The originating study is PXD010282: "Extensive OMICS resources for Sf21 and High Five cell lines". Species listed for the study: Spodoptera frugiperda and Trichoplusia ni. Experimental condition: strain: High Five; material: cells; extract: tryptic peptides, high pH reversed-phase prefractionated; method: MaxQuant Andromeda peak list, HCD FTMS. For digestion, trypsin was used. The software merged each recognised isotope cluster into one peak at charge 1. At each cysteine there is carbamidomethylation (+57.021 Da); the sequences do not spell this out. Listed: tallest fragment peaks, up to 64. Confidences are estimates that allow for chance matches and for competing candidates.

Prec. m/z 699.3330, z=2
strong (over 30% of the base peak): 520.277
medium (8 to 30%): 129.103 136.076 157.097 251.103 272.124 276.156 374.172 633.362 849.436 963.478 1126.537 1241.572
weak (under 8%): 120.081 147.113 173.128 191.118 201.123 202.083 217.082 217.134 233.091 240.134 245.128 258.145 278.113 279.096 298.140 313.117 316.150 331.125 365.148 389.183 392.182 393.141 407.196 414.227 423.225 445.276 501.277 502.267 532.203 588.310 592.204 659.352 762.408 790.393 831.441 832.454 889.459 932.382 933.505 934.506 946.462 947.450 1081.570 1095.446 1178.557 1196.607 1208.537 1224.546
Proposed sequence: GVDYNSEIPFEK
Assignment confidence: 99%
Modifications: none; Precursor mass error: +0.3 ppm; Bond coverage: 10 of 11; Observed mass: 1396.651 Da
What each peak is: {"147.11": "y1", "276.16": "y2", "423.23": "y3", "520.28": "y4", "633.36": "y5", "762.41": "y6", "849.44": "y7", "963.48": "y8", "1126.54": "y9", "1241.57": "y10", "157.10": "b2", "272.12": "b3", "258.15": "y2-18", "502.27": "y4-18", "946.46": "y8-17", "1224.55": "y10-17", "532.20": "b5-17", "129.10": "a2", "202.08": "int. NS", "217.08": "int. SE", "217.13": "int. PF-28", "245.13": "int. PF", "251.10": "int. DY-28", "278.11": "int. YN", "279.10": "int. DY", "313.12": "int. NSE-18", "331.13": "int. NSE", "365.15": "int. YNS", "374.17": "int. PFE", "393.14": "int. DYN", "120.08": "imm F", "136.08": "imm Y"}